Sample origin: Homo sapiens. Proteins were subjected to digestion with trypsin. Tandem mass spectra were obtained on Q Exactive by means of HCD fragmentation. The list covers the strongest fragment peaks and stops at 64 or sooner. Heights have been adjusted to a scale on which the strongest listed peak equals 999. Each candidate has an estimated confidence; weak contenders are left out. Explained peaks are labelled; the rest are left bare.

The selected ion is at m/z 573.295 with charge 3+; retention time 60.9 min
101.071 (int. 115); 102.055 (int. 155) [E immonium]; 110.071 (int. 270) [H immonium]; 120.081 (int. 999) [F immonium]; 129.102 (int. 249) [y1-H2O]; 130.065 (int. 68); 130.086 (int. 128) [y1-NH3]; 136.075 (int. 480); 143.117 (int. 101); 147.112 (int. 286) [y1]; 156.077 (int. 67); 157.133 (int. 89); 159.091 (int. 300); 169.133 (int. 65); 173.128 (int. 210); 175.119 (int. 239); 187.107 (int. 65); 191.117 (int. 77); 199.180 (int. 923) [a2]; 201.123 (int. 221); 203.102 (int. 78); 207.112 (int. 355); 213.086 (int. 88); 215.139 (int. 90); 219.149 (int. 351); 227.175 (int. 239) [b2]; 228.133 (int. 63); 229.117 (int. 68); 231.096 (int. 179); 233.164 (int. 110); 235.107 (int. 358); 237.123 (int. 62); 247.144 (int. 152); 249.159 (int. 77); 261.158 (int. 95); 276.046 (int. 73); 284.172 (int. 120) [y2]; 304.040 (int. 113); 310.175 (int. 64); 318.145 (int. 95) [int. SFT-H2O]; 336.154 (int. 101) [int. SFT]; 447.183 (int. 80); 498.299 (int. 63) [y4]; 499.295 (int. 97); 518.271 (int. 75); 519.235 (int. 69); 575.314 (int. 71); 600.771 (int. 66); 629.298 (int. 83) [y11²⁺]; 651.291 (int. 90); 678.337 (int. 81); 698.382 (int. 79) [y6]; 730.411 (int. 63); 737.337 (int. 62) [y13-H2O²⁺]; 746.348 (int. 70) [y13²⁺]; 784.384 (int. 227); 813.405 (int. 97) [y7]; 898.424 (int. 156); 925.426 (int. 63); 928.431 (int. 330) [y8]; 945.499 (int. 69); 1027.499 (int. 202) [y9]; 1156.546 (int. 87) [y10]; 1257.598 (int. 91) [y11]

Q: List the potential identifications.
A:
1) LISFTEVDDAETLHK (99%)

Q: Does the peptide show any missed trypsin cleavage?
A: No site was missed.

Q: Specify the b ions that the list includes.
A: b2.

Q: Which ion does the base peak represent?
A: m/z 120.081 is F immonium: the immonium ion of phenylalanine.